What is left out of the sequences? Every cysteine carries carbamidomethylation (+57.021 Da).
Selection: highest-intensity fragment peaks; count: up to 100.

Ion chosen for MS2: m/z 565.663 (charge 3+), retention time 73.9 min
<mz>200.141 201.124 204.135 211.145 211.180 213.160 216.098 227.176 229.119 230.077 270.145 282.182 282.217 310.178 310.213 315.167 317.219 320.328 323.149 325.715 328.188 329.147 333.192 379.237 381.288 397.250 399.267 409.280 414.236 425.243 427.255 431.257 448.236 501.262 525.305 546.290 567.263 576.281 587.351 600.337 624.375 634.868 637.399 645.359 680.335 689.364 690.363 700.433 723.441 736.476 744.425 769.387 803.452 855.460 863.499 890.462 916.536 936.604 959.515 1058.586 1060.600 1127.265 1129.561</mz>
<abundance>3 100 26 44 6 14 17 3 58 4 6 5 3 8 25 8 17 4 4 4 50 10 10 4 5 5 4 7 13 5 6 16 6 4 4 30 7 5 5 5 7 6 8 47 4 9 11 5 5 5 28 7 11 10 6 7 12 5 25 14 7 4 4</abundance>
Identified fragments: nothing assigned
Proposed peptide: unknown
Observed mass: 1693.967 Da

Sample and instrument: Taxon: Galleria mellonella. Recorded for this sample: material: saliva; time: larva; medium: beeswax. Enzyme: trypsin. Acquisition instrument: Q Exactive HF.